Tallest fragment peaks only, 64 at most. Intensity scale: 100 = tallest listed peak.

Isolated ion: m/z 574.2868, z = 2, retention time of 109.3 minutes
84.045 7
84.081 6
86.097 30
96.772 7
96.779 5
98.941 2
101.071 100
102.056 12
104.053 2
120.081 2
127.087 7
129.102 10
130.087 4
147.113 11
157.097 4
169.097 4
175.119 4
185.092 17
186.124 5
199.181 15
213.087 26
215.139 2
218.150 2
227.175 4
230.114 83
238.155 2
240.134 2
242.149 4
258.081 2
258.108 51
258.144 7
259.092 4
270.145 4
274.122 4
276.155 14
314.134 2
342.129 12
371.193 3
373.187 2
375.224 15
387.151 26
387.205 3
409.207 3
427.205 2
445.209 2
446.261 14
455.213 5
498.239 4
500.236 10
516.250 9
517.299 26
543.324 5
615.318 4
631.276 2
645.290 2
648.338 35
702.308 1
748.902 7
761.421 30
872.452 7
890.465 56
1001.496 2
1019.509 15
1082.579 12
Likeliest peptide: (cam)-AEELMAAVEK
Probability: 80%
Annotated peaks: y1 147.113, y2 276.155, y3 375.224, y4 446.261, y5 517.299, y6 648.338, y7 761.421, y8 890.465, y9 1019.509, b2 258.108, b3 387.151, b4 500.236, b5 631.276, b6 702.308, y1-H2O 129.102, y1-NH3 130.087, y2-H2O 258.144, y8-H2O 872.452, y9-H2O 1001.496, a1 101.071, a2 230.114, int. AAV 242.149, int. EE 259.092, int. MAA 274.122, int. AAVE 371.193, int. LMAA 387.205, int. ELMA 445.209, imm E-H2O 84.045, imm K-NH3 84.081, imm L/I 86.097, imm E 102.056, imm M 104.053

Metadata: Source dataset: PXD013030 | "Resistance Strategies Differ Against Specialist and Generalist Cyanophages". Proteins were cut into peptides with trypsin. How were the spectra acquired? On Q Exactive, using HCD.